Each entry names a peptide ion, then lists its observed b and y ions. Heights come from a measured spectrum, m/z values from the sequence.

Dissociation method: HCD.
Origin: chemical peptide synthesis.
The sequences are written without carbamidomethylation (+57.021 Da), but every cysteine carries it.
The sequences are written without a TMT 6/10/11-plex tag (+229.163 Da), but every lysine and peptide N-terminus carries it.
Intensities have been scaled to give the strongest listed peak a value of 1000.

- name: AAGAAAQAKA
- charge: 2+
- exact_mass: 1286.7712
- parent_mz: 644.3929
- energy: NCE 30
 mass/charge       I(rel)   Annotation
    987.5784          450           y9
    916.5413          280           y8
    841.4730          110           b8
    788.4828          190           y6
    770.4358          290           b7
    717.4457          230           y5
    646.4086          120           y4
    642.3773          240           b6
    599.8691         1000         b9^2
    571.3401          270           b5
    518.3500          280           y3
    500.3030          400           b4
    447.3128          170           y2
    429.2659          190           b3
    372.2444          320           b2
    301.2073          500           b1

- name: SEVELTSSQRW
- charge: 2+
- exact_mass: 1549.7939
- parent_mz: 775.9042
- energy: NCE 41
 mass/charge       I(rel)   Annotation
   1234.6062           30          y10
   1190.6102           80           b9
   1105.5636           70           y9
   1062.5516           20           b8
   1006.4952           60           y8
    975.5196           40           b7
    888.4876          120           b6
    877.4526          120           y7
    787.4399          300           b5
    764.3686           50           y6
    674.3558         1000           b4
    673.8593           40        b10^2
    663.3209           60           y5
    576.2889           50           y4
    545.3132          390           b3
    489.2568           40           y3
    446.2448          620           b2
    361.1983           70           y2
    317.2022          220           b1
    205.0972           60           y1

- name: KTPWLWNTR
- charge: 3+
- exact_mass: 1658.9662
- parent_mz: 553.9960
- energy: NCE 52
 mass/charge       I(rel)   Annotation
   1073.5527           20           y8
    972.5050          120           y7
    971.6078           20           b4
    875.4523           60           y6
    689.3729          150           y5
    688.4758           60           b2
    587.4281          200           b1
    576.2889          250           y4
    542.8496           70         b5^2
    486.3076          390         b4^2
    393.2679           40         b3^2
    390.2096          190           y3
    344.7415          690         b2^2
    294.2177          410         b1^2
    276.1666          250           y2
    175.1190         1000           y1

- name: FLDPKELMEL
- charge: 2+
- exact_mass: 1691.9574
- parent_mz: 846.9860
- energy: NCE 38
 mass/charge       I(rel)   Annotation
   1316.7333           40           y9
   1203.6493           60           y8
   1088.6223          520           y7
    991.5695           20           y6
    781.4387          220         b9^2
    716.9174          170         b8^2
    651.3971          210         b7^2
    605.3496         1000           b3
    594.8551          260         b6^2
    530.3338           70         b5^2
    490.3227          120           b2
    377.2386          230           b1

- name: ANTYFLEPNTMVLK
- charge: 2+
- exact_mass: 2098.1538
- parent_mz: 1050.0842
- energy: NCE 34
 mass/charge       I(rel)   Annotation
   1723.8927           10          b13
   1610.8086           20          b12
   1583.8705           30          y11
   1511.7402           20          b11
   1420.8071           80          y10
   1380.6997           20          b10
   1279.6520           30           b9
   1273.7388          120           y9
   1165.6091           20           b8
   1160.6547          190           y8
   1068.5563          870           b7
   1031.6121          960           y7
    939.5137          440           b6
    934.5593           50           y6
    826.4297          580           b5
    820.5164           90           y5
    719.4687          150           y4
    679.3613          630           b4
    588.4282          300           y3
    516.2979          520           b3
    489.3598          710           y2
    415.2502          370           b2
    376.2757         1000           y1
    301.2073          380           b1

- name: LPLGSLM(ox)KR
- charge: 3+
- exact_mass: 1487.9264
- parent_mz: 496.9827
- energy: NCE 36
 mass/charge       I(rel)   Annotation
    810.5287           62           b6
    697.4446          271           b5
    657.9146           42         b8^2
    610.4125          188           b4
    573.8469          521         y8^2
    553.3911          104           b3
    468.7785           21         y6^2
    440.3070           42           b2
    343.2543         1000           b1
    266.6920          167         y2^2
    175.1190          312           y1

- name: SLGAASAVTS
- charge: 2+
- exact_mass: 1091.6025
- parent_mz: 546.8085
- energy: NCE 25
 mass/charge       I(rel)   Annotation
    886.5195          793           b8
    787.4511         1000           b7
    716.4140          163           b6
    629.3820          130           b5
    558.3448           54           b4
    306.1660           43           y3
    207.0975          728           y2
    106.0499           22           y1